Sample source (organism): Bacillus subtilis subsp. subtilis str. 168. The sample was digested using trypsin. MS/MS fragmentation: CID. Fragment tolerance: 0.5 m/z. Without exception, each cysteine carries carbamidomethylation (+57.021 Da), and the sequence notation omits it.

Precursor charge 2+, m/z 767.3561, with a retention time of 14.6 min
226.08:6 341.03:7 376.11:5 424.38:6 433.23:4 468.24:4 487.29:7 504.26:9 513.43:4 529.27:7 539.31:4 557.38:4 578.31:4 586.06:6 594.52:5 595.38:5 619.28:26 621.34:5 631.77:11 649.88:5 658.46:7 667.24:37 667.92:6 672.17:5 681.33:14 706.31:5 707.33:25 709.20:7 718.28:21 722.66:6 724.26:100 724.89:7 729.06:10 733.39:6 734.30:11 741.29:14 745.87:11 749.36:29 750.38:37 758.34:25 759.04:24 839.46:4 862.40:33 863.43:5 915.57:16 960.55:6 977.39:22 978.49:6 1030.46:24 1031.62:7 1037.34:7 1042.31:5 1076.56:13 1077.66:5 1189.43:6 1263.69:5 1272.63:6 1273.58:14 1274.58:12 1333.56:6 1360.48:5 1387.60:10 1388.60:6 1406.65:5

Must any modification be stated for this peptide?
No, there is none to report.

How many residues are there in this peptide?
It contains 14 residues.

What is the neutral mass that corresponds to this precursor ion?
M = (m/z − 1.00728) × 2 = 1532.698 Da.

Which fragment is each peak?
376.11: y3, 504.26: y4, 619.28: y5, 734.30: y6, 862.40: y7, 977.39: y8, 1076.56: y9, 631.77: y11++, 1333.56: y12, 667.24: y12++, 718.28: y13++, 557.38: b6, 915.57: b9, 1030.46: b10, 1273.58: b12, 1387.60: b13, 487.29: y4-NH3, 539.31: b6-H2O, 529.27: a6, 758.34: precursor-H2O++, 863.43: y7 isotope, 978.49: y8 isotope, 1031.62: b10 isotope, 1077.66: y9 isotope, 1274.58: b12 isotope, 1388.60: b13 isotope

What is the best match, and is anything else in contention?
1. VTAGEVDKDDQDNK (confidence 99%)

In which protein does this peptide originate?
Penicillin-binding protein 3 (pbpC, P42971), residues 81 to 94.

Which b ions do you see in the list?
b6, b9, b10, b12 and b13.

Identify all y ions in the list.
y3, y4, y5, y6, y7, y8, y9, y11, y12 and y13.

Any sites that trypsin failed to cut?
1 missed: after K8.